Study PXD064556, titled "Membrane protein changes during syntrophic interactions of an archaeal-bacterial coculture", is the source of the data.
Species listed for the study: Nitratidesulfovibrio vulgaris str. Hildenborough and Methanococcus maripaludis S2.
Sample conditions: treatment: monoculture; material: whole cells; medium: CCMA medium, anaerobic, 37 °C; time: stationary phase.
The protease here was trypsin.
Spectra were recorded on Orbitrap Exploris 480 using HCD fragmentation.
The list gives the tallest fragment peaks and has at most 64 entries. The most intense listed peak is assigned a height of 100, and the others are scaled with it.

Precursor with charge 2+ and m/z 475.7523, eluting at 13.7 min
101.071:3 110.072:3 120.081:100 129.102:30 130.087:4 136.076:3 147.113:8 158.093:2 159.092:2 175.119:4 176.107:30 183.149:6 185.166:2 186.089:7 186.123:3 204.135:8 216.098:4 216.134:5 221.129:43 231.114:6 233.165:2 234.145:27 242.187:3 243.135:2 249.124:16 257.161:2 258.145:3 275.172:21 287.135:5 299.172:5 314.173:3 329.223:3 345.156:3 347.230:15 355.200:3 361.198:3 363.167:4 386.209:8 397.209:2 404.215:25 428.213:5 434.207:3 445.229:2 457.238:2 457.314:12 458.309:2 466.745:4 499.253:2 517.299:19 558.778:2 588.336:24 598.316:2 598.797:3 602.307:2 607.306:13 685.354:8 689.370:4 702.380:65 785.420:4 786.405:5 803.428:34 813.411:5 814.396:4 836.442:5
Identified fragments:
- 147.113: y1
- 204.135: y2
- 275.172: y3
- 404.215: y4
- 517.299: y5
- 588.336: y6
- 702.380: y7
- 803.428: y8
- 249.124: b2
- 363.167: b3
- 434.207: b4
- 129.102: y1-H2O
- 130.087: y1-NH3
- 186.123: y2-H2O
- 257.161: y3-H2O
- 258.145: y3-NH3
- 685.354: y7-NH3
- 785.420: y8-H2O
- 786.405: y8-NH3
- 231.114: b2-H2O
- 345.156: b3-H2O
- 221.129: a2
- 466.745: parent-H2O 2+
- 158.093: internal-NA-CO
- 186.089: internal-NA
- 216.098: internal-TN
- 243.135: internal-IE
- 287.135: internal-TNA
- 299.172: internal-NAI
- 314.173: internal-AIE
- 428.213: internal-NAIE
- 120.081: imm F
Assignment: FTNAIEAGK (99%)
Elemental formula: C42H67N11O14
Theoretical neutral mass: 949.4869 Da
Error: +3.3 ppm
Bond coverage: 8 of 8
Protein match: DUF2193 domain-containing protein (MMP0961, Q6LYM9)
Protein's organism: Methanococcus maripaludis
Observed mass: 949.490 Da
Residues the ladder does not order: none